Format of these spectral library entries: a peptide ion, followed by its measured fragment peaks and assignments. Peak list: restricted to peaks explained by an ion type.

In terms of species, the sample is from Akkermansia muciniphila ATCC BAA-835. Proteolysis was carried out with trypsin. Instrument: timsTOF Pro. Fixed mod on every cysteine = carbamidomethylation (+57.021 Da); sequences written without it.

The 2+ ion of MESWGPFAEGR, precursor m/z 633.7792
233.095	8 a2
261.091	14 b2
330.107	9 b3-H2O
331.141	3 int. SWG
348.120	22 b3
361.183	4 y3
432.220	2 y4
460.180	2 int. ESWG
460.223	8 y8²⁺
494.729	2 y9-H2O²⁺
516.189	13 b4-H2O
534.201	4 b4
568.259	4 y10²⁺
573.211	10 b5-H2O
579.286	4 y5
591.224	3 b5
624.766	2 prec-H2O²⁺
625.271	12 prec-NH3²⁺
676.338	59 y6
733.360	100 y7
919.438	22 y8
988.473	7 y9-H2O
989.462	2 y9-NH3
1006.473	50 y9
1135.527	5 y10
1266.556	37 prec
Probability correct: 99%

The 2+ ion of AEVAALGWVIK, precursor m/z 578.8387
272.163	4 a3
300.156	15 b3
313.184	3 int. AALG
343.178	8 int. GWV
357.193	3 int. LGW
359.268	11 y3
442.229	24 b5
456.258	10 int. LGWV
545.345	5 y4
602.359	52 y5
715.444	52 y6
786.486	66 y7
857.523	100 y8
956.589	19 y9
1068.624	4 y10-NH3
Probability correct: 99%

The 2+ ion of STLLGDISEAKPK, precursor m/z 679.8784
244.164	5 y2
274.177	1 a3
284.160	33 b3-H2O
286.139	2 int. LGD
288.116	1 int. SEA
302.171	20 b3
372.261	6 y3
373.171	1 int. GDIS
387.258	3 a4
399.222	5 int. LLGD
415.256	7 b4
416.213	2 int. SEAK
443.296	5 y4
454.265	1 b5-H2O
472.277	1 b5
569.295	3 b6-H2O
572.340	5 y5
587.301	8 b6
659.369	28 y6
670.870	2 prec-H2O²⁺
682.373	2 b7-H2O
700.383	4 b7
772.455	14 y7
869.469	1 y8-H2O
887.481	12 y8
926.490	3 y9-H2O
944.502	63 y9
1057.585	36 y10
1152.667	1 y11-H2O
1170.668	26 y11
1271.717	5 y12
1358.747	100 prec
Probability correct: 99%

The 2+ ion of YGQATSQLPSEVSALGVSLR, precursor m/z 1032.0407
375.229	2 y3
420.188	2 b4
521.237	4 b5
531.331	2 y5
644.406	2 y6
715.443	4 y7
718.306	4 b7-H2O
736.327	4 b7
802.467	1 y8
849.410	18 b8
901.537	1 y9
1214.681	7 y12
2063.068	100 prec
Probability correct: 99%